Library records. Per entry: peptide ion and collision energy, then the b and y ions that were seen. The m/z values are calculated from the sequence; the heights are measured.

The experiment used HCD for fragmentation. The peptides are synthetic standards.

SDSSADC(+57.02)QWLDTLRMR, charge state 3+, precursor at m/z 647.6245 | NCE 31
175.119 50 y1
203.066 360 b2
290.098 70 b3
338.700 30 y5²⁺
396.213 10 y6²⁺
452.755 30 y7²⁺
545.795 80 y8²⁺
609.824 90 y9²⁺
676.392 120 y5
689.840 529 y10²⁺
747.353 669 y11²⁺
782.872 739 y12²⁺
826.388 569 y13²⁺
869.904 999 y14²⁺
927.417 90 y15²⁺

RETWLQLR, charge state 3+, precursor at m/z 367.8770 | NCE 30
175.119 440 y1
286.151 150 b2
287.143 40 b4²⁺
288.203 350 y2
387.199 410 b3
416.262 999 y3
529.346 440 y4
573.278 549 b4
686.362 60 b5
715.425 20 y5

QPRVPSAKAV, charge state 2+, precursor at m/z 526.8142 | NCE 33
118.086 128 y1
189.123 328 y2
317.218 200 y3
432.756 43 b8²⁺
468.275 885 b9²⁺
481.288 114 b4
572.340 57 y6
665.373 143 b6
736.410 999 b7
864.505 428 b8

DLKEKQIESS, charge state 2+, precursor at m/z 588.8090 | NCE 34
106.050 360 y1
193.082 999 y2
229.118 290 b2
322.124 160 y3
357.213 80 b3
371.708 140 b6²⁺
428.250 120 b7²⁺
435.209 30 y4
474.753 679 y8²⁺
486.256 250 b4
492.772 280 b8²⁺
531.295 370 y9²⁺
536.288 270 b9²⁺
563.267 40 y5
614.351 110 b5
691.362 120 y6
742.409 170 b6
820.405 210 y7
855.493 160 b7
948.500 190 y8
984.536 150 b8

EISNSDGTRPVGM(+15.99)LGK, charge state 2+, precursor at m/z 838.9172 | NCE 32
147.113 579 y1
204.134 889 y2
243.134 500 b2
317.218 509 y3
330.166 120 b3
516.287 350 y10²⁺
521.275 400 y5
531.241 70 b5
617.316 80 y12²⁺
646.268 90 b6
674.338 200 y13²⁺
717.396 300 y7
717.854 999 y14²⁺
774.396 170 y15²⁺
873.497 100 y8
960.438 320 b9
974.545 60 y9
1031.567 589 y10
1146.594 230 y11
1156.559 300 b11
1213.581 150 b12
1233.626 190 y12
1347.669 130 y13
1360.616 140 b13
1434.701 400 y14
1473.700 110 b14
1530.722 110 b15

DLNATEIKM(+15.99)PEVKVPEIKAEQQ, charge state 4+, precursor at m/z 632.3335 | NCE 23
147.076 402 y1
229.118 333 b2
343.161 166 b3
414.198 111 b4
471.748 69 y8²⁺
498.944 42 y13³⁺
515.246 14 b5
516.755 14 b9²⁺
547.955 14 y14³⁺
590.654 55 y15³⁺
603.310 42 y5
671.363 111 y17³⁺
699.385 139 y12²⁺
705.045 444 y18³⁺
716.394 28 y6
728.724 375 y19³⁺
743.385 208 b13²⁺
747.912 125 y13²⁺
757.373 42 b7
766.739 999 y20³⁺
794.086 139 b21³⁺
942.489 125 y8
962.508 28 b17²⁺

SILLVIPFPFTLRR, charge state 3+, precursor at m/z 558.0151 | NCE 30
175.119 60 y1
201.123 470 b2
314.207 270 b3
395.240 80 y6²⁺
427.292 60 b4
468.774 20 y7²⁺
517.301 789 y8²⁺
526.360 20 b5
573.843 450 y9²⁺
623.377 809 y10²⁺
679.919 729 y11²⁺
736.461 999 y12²⁺
789.473 60 y6
936.541 10 y7
1033.594 130 y8

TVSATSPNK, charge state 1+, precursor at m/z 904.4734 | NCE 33
147.113 30 y1
201.123 130 b2
261.156 50 y2
288.155 40 b3
358.208 999 y3
445.241 400 y4
546.288 150 y5
617.325 90 y6
704.357 290 y7

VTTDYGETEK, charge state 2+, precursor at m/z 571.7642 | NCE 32
147.113 130 y1
201.123 410 b2
276.155 50 y2
377.203 170 y3
417.198 40 b4
506.246 20 y4
563.267 300 y5
726.330 509 y6
841.357 370 y7
942.405 999 y8
1043.453 420 y9

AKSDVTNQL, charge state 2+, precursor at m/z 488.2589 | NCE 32
132.102 679 y1
200.139 639 b2
260.160 320 y2
287.171 130 b3
301.661 120 b6²⁺
358.682 330 b7²⁺
374.203 90 y3
402.198 509 b4
422.712 70 b8²⁺
475.251 80 y4
501.267 999 b5
574.320 140 y5
602.314 589 b6
716.357 549 b7
844.416 380 b8

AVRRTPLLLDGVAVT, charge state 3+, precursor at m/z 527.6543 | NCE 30
120.066 130 y1
171.113 10 b2
219.134 50 y2
568.351 190 b10²⁺
596.862 130 b11²⁺
646.396 340 b12²⁺
681.914 999 b13²⁺
731.449 210 b14²⁺

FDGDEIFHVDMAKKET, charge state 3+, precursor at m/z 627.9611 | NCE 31
120.066 170 y1
249.108 40 y2
263.103 759 b2
320.124 90 b3
354.191 20 y6²⁺
377.203 380 y3
435.151 70 b4
461.239 30 y8²⁺
481.206 30 b8²⁺
505.298 130 y4
529.769 190 y9²⁺
564.194 30 b5
576.335 70 y5
603.303 230 y10²⁺
659.845 160 y11²⁺
707.376 120 y6
724.366 190 y12²⁺
781.880 100 y13²⁺
810.390 999 y14²⁺
817.388 30 b14²⁺
822.403 170 y7
867.904 719 y15²⁺
921.471 160 y8
1058.530 120 y9
1205.598 80 y10

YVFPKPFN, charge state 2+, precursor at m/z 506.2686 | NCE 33
133.061 100 y1
263.139 569 b2
280.129 110 y2
301.668 130 y5²⁺
375.203 60 y6²⁺
377.182 999 y3
505.277 330 y4
602.330 789 y5
749.398 649 y6
848.466 60 y7